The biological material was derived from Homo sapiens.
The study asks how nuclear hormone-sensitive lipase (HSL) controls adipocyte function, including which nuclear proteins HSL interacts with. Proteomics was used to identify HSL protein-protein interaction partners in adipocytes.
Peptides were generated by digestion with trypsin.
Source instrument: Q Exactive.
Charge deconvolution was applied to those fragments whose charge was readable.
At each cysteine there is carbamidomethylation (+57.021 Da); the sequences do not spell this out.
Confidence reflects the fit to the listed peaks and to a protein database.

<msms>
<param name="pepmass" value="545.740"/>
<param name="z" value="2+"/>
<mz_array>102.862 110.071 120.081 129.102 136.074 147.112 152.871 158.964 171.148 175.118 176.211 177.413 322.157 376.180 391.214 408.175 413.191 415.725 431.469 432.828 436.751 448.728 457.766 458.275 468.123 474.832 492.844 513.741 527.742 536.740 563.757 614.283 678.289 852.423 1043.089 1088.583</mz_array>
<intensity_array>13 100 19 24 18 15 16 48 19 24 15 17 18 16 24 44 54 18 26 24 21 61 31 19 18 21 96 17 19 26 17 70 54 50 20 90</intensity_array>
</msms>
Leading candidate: FQHPGSDM(ox)R (confident, 99%)
Chemical formula: C45H67N15O15S | Bonds covered: 4 of 8 | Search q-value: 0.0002 | Precursor neutral mass: 1089.465 Da | Order not shown by the fragments: F1-Q2, P4-D7
Fragment assignments: 110.071 [imm(H)] | 120.081 [imm(F)] | 175.118 [y1] | 322.157 [y2] | 408.175 [y7++] | 413.191 [b3] | 513.741 [p-CH4SO++] | 536.740 [p-H2O++] | 614.283 [y6-CH4SO] | 678.289 [y6]